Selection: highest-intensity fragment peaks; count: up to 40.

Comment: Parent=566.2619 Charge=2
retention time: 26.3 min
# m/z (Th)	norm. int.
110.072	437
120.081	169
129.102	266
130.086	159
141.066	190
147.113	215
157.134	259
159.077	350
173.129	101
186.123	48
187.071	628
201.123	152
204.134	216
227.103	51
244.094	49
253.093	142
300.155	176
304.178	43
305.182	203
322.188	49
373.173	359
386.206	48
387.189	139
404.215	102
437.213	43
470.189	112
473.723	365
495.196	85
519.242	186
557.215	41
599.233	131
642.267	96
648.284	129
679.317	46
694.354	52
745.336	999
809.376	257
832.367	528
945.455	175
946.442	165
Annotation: 147.113 = y1 | 404.215 = y3 | 519.242 = y4 | 648.284 = y5 | 745.336 = y6 | 373.173 = y6++ | 832.367 = y7 | 945.455 = y8 | 187.071 = b2 | 300.155 = b3 | 387.189 = b4 | 129.102 = y1-H2O | 130.086 = y1-NH3 | 386.206 = y3-H2O | 159.077 = a2 | 173.129 = internal-LS-CO | 201.123 = internal-LS | 227.103 = internal-PE | 244.094 = internal-DQ | 470.189 = internal-PEDQ | 599.233 = internal-PEDQE
Candidates:
#1 GELSPEDQEK (0.99)
Mass error: +0.1 ppm
Bonds covered: 7 of 9
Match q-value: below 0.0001
From protein: H/ACA ribonucleoprotein complex subunit 2 (LOC101268074, A0A3Q7J8N7)
Position in protein: 126-135
Protein's organism: Solanum lycopersicum
Likely also present: AIHDQNFTGK, charge 2, m/z 565.78; its peaks: 204.134 = y2 | 305.182 = y3 | 322.188 = b3 | 437.213 = b4 | 679.317 = b6 | 694.354 = y6 | 809.376 = y7 | 946.442 = y8

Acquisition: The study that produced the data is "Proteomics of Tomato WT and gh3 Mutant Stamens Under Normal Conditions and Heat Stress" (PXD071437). The sample is from Solanum lycopersicum. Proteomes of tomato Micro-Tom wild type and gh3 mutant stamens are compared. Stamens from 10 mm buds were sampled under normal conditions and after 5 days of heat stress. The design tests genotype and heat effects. Sample details: strain: Micro-Tom; material: stamens from 10 mm floral buds. Protease: trypsin. The spectra were recorded on Q Exactive.